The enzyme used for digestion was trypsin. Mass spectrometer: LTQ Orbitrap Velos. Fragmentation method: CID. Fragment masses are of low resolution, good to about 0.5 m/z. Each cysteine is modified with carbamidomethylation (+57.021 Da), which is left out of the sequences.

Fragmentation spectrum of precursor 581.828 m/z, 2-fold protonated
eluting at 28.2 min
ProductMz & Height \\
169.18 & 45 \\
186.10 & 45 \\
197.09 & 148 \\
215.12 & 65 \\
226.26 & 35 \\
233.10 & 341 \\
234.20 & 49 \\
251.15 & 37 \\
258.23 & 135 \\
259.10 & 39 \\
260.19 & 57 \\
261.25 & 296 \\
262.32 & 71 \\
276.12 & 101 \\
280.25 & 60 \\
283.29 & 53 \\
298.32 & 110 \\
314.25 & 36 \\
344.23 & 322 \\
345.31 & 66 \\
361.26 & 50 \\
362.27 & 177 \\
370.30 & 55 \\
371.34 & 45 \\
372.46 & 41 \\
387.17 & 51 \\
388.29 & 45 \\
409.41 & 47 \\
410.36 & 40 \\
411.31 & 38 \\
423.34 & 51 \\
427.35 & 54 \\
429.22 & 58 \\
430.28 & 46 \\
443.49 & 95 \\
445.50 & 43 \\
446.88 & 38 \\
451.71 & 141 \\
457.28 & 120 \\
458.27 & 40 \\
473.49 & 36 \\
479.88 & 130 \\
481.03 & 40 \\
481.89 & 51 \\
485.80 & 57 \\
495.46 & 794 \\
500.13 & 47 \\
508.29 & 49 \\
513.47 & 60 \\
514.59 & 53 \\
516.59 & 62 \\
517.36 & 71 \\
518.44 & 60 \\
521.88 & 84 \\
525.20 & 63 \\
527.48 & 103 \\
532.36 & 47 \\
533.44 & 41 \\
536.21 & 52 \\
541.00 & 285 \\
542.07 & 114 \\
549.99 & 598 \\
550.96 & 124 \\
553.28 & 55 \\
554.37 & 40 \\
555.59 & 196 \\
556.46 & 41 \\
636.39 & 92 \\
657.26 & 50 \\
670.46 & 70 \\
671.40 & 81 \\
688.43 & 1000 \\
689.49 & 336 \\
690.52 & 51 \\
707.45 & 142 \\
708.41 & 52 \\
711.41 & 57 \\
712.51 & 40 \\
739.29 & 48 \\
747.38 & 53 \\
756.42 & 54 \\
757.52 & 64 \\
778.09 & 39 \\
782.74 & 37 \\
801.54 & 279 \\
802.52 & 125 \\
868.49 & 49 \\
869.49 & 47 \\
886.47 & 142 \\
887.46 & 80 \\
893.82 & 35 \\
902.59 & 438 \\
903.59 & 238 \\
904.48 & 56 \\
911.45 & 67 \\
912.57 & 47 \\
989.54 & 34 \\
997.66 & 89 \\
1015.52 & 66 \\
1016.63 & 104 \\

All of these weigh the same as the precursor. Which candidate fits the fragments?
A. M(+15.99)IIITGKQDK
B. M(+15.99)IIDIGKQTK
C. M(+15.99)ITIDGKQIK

Choice C, M(+15.99)ITIDGKQIK.

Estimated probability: 99%
Matched peaks: a_2 (233.10), y_2 (260.19), b_2 (261.25), b_3-H2O (344.23), b_3 (362.27), y_3-H2O (370.30), b_4-H2O (457.28), b_4-H2O+i (458.27), y_6-H2O (670.46), y_6-NH3 (671.40), y_6 (688.43), y_6+i (689.49), b_7-H2O (757.52), y_7 (801.54), y_7+i (802.52), b_8-NH3 (886.47), b_8-NH3+i (887.46), y_8 (902.59), y_9-H2O (997.66), b_9 (1016.63)